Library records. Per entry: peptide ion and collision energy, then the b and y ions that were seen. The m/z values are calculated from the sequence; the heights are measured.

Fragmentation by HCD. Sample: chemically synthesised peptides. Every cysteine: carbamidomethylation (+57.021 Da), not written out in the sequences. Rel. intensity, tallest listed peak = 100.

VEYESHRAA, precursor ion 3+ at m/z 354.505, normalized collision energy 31
227.630:14%[y4²⁺]  229.118:4%[b2]  271.146:16%[y5²⁺]  317.193:27%[y3]  335.667:5%[y6²⁺]
417.199:7%[y7²⁺]  454.252:34%[y4]  481.720:3%[y8²⁺]  541.284:100%[y5]  670.327:83%[y6]
833.390:7%[y7]

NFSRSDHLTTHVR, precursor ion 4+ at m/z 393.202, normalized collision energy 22
175.119:5%[y1]  206.127:5%[y3²⁺]  256.651:2%[y4²⁺]  262.119:5%[b2]  274.187:10%[y2]
288.500:10%[y7³⁺]  307.174:5%[y5²⁺]  363.716:14%[y6²⁺]  407.886:3%[y10³⁺]  411.246:7%[y3]
422.688:4%[b7²⁺]  432.246:9%[y7²⁺]  436.897:100%[y11³⁺]  479.230:3%[b8²⁺]  485.920:76%[y12³⁺]
489.759:1%[y8²⁺]  512.294:10%[y4]  529.754:1%[b9²⁺]  533.275:3%[y9²⁺]  592.284:1%[b5]
613.342:18%[y5]  707.311:2%[b6]  726.426:3%[y6]

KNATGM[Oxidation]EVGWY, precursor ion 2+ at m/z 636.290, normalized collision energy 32
182.081:95%[y1]  243.145:6%[b2]  310.147:6%[b6²⁺]  314.182:8%[b3]  368.160:23%[y2]
374.668:14%[b7²⁺]  415.230:11%[b4]  424.203:2%[b8²⁺]  425.182:6%[y3]  452.713:6%[b9²⁺]
472.251:9%[b5]  545.753:6%[b10²⁺]  619.287:18%[b6]  748.329:59%[b7]  847.398:52%[b8]
904.419:100%[b9]  1090.499:19%[b10]

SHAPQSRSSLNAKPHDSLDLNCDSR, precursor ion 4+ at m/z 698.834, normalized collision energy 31
175.119:3%[y1]  225.098:95%[b2]  262.151:36%[y2]  296.135:62%[b3]  533.610:6%[b15³⁺]
571.952:9%[b16³⁺]  583.289:5%[b11²⁺]  600.963:5%[b17³⁺]  618.808:5%[b12²⁺]  638.657:6%[b18³⁺]
651.252:6%[y5]  682.855:7%[b13²⁺]  714.694:5%[b20³⁺]  714.812:24%[y12²⁺]  764.336:11%[y6]
833.066:92%[y22³⁺]  844.395:10%[b23³⁺]  851.412:10%[b8]  856.745:98%[y23³⁺]  857.424:100%[b16²⁺]
871.400:4%[y15²⁺]  879.362:10%[y7]  992.447:5%[y8]  1079.479:11%[y9]  1194.505:9%[y10]
1428.617:6%[y12]

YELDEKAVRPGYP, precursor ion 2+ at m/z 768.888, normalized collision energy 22
116.071:9%[y1]  293.113:26%[b2]  406.197:7%[b3]  433.208:26%[y4]  508.780:6%[y9²⁺]
521.224:19%[b4]  566.293:9%[y10²⁺]  589.309:34%[y5]  601.314:6%[b10²⁺]  622.835:62%[y11²⁺]
650.267:9%[b5]  687.357:8%[y12²⁺]  688.378:18%[y6]  711.357:100%[b12²⁺]  759.415:42%[y7]
778.362:9%[b6]  849.399:9%[b7]  887.510:19%[y8]  948.467:27%[b8]  1016.552:24%[y9]
1104.568:29%[b9]  1131.579:14%[y10]  1244.663:7%[y11]

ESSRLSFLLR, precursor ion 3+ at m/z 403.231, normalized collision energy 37
175.119:100%[y1]  274.681:2%[y4²⁺]  288.203:83%[y2]  401.287:99%[y3]  452.790:4%[y7²⁺]
460.215:2%[b4]  496.306:21%[y8²⁺]  539.822:25%[y9²⁺]  548.355:62%[y4]  635.388:36%[y5]
660.331:4%[b6]  748.472:13%[y6]

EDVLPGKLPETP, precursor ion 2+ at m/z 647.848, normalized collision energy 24
116.071:10%[y1]  217.118:5%[y2]  245.077:9%[b2]  344.145:50%[b3]  419.737:8%[y8²⁺]
443.214:6%[y4]  457.229:18%[b4]  556.298:2%[y5]  590.316:3%[b11²⁺]  741.414:3%[y7]
838.467:100%[y8]  852.483:4%[b8]  951.551:10%[y9]  1078.578:4%[b10]  1179.626:8%[b11]

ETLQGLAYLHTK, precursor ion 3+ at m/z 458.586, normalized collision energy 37
147.113:20%[y1]  193.113:5%[y3²⁺]  231.098:13%[b2]  248.160:54%[y2]  249.655:2%[y4²⁺]
331.187:13%[y5²⁺]  366.706:14%[y6²⁺]  385.219:100%[y3]  423.248:3%[y7²⁺]  451.758:3%[y8²⁺]
472.240:2%[b4]  498.303:62%[y4]  529.262:6%[b5]  661.367:65%[y5]  732.404:68%[y6]
845.488:5%[y7]  902.509:13%[y8]  1030.568:1%[y9]

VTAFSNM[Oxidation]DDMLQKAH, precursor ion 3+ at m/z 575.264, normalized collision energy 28
156.077:100%[y1]  201.123:26%[b2]  227.114:9%[y2]  272.160:2%[b3]  355.209:5%[y3]
483.267:7%[y4]  552.744:3%[y9²⁺]  596.352:5%[y5]  609.766:5%[y10²⁺]  653.282:34%[y11²⁺]
726.816:31%[y12²⁺]  762.334:47%[y13²⁺]  812.858:25%[y14²⁺]  842.419:3%[y7]  957.446:4%[y8]

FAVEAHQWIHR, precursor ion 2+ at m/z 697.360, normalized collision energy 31
175.119:64%[y1]  219.113:100%[b2]  312.178:46%[y2]  318.181:30%[b3]  425.262:29%[y3]
438.733:32%[y6²⁺]  447.224:16%[b4]  474.252:29%[y7²⁺]  518.261:10%[b5]  538.773:32%[y8²⁺]
588.307:67%[y9²⁺]  610.304:3%[b10²⁺]  611.341:58%[y4]  623.826:36%[y10²⁺]  655.320:23%[b6]
739.400:79%[y5]  783.378:23%[b7]  876.459:96%[y6]  947.496:68%[y7]  969.458:11%[b8]
1076.538:72%[y8]  1082.542:13%[b9]  1175.607:26%[y9]  1219.601:5%[b10]

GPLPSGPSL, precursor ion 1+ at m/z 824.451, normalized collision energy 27
155.081:1%[b2]  219.134:1%[y2]  268.166:2%[b3]  316.187:4%[y3]  365.218:2%[b4]
373.208:4%[y4]  452.250:3%[b5]  460.240:2%[y5]  509.272:9%[b6]  557.293:100%[y6]
606.325:1%[b7]  670.377:4%[y7]  693.357:3%[b8]  767.430:1%[y8]

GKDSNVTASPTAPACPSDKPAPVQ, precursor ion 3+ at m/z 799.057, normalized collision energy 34
147.076:45%[y1]  186.124:22%[b2]  246.145:7%[y2]  343.198:51%[y3]  388.183:5%[b4]
414.235:4%[y4]  469.751:10%[y9²⁺]  502.226:6%[b5]  511.287:42%[y5]  549.766:11%[y10²⁺]
601.294:19%[b6]  633.811:12%[y12²⁺]  639.382:15%[y6]  669.330:6%[y13²⁺]  702.342:8%[b7]
754.409:8%[y7]  773.379:18%[b8]  841.441:15%[y8]  860.411:29%[b9]  938.494:100%[y9]
957.464:5%[b10]  1058.511:6%[b11]  1098.525:17%[y10]  1129.548:32%[b12]  1169.562:12%[y11]
1169.571:12%[y23²⁺]  1266.615:29%[y12]  1297.638:5%[b14]

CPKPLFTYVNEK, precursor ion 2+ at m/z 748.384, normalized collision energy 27
147.113:22%[y1]  258.091:12%[b2]  276.155:13%[y2]  386.186:32%[b3]  390.198:25%[y3]
489.267:12%[y4]  596.323:7%[b5]  619.843:88%[y10²⁺]  668.369:12%[y11²⁺]  900.446:44%[y7]
1007.502:16%[b8]  1013.530:7%[y8]  1106.570:20%[b9]  1110.583:100%[y9]  1220.613:9%[b10]
1238.678:11%[y10]